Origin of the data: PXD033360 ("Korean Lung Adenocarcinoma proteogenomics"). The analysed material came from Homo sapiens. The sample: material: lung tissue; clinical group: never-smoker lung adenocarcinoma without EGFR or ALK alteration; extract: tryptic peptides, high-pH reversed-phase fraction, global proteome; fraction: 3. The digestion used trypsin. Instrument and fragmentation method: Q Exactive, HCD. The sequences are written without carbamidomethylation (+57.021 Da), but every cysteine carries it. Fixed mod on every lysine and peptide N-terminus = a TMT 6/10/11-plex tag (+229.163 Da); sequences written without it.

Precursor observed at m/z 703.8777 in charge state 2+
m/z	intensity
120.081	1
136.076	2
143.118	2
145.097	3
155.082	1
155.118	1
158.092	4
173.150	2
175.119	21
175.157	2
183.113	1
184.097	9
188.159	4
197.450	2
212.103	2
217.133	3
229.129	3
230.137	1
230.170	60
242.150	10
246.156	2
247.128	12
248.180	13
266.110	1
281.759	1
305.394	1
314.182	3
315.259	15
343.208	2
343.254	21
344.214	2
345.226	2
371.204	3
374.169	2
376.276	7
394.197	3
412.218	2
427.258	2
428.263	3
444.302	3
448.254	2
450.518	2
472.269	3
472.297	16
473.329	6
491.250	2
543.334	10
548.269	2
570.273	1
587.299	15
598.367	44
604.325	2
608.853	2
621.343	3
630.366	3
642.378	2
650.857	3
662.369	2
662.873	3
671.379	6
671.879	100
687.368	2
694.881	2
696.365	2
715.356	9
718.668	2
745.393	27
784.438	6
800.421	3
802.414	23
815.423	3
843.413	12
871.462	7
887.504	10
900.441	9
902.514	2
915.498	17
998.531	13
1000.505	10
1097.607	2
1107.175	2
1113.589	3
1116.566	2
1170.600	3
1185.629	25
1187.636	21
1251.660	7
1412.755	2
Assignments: 175.12 y1 | 246.16 y2 | 345.23 y3 | 662.37 y6 | 343.25 b1 | 472.30 b2 | 543.33 b3 | 630.37 b4 | 745.39 b5 | 802.41 b6 | 915.50 b7 | 158.09 y1-NH3 | 229.13 y2-NH3 | 428.26 y4-CH4SO | 598.37 y6-CH4SO | 800.42 y8-CH4SO | 871.46 y9-CH4SO | 1000.51 y10-CH4SO | 998.53 b8-CH4SO | 1097.61 b9-CH4SO | 315.26 a1 | 444.30 a2 | 887.50 a7 | 671.88 prec-CH4SO 2+ | 230.17 intact tag
Best match: LEASDGIM[Oxidation]VAR [confident, 99%]
Modified residues: oxidation on M8
Elemental formula: C56[13C]4H104N15[15N]O20S
Calculated mass: 1405.7438 Da
Precursor error: -2.1 ppm
Protein match: Pyruvate kinase PKM (PKM, P14618)
Residues: 284-294
Organism: Homo sapiens
Neutral mass: 1405.741 Da
Termini: one end was not made by the enzyme